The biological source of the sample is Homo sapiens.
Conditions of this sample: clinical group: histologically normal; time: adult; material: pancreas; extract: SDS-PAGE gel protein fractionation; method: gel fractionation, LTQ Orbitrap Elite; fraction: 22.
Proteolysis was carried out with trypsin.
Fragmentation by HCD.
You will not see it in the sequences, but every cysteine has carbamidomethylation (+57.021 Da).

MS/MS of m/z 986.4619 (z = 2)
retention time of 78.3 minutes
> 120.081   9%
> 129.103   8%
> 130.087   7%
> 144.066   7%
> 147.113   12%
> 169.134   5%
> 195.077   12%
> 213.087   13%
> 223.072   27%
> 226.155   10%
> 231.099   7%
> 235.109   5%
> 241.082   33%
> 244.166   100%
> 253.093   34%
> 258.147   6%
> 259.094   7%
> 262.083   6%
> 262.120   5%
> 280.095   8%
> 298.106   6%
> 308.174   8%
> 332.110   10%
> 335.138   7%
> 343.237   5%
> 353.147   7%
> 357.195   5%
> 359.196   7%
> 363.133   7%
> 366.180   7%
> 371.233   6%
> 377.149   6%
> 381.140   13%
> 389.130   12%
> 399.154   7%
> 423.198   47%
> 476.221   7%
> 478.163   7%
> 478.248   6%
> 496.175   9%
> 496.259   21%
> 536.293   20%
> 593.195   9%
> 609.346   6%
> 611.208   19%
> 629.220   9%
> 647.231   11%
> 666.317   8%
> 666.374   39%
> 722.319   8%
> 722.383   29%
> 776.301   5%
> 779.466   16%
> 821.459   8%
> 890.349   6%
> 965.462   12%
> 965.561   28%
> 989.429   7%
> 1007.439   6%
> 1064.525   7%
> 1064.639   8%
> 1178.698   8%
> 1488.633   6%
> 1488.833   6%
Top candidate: (ac)-ESGTDDFNVWIGLHDPK, probability 0.90
Calculated monoisotopic mass: 1970.9010 Da
Precursor error: +4.2 ppm
Share of listed intensity explained: 50%
Backbone bonds with an ion: 8 of 16
From protein: Lithostathine-1-alpha (REG1A, P05451)
Location: 90-106
Measured neutral mass: 1970.909 Da
Identified fragments: 147.113 y1+, 244.166 y2+, 359.196 y3+, 496.259 y4+, 609.346 y5+, 666.374 y6+, 259.094 b2+, 647.231 b6+, 129.103 y1-H2O+, 130.087 y1-NH3+, 226.155 y2-H2O+, 478.248 y4-H2O+, 241.082 b2-H2O+, 298.106 b3-H2O+, 399.154 b4-H2O+, 629.220 b6-H2O+, 144.066 a1+, 231.099 a2+, 308.174 int GLH, 332.110 int TDD, 357.195 int WIG, 366.180 int LHD, 377.149 int DFN, 389.130 int GTDD, 423.198 int GLHD, 120.081 imm. F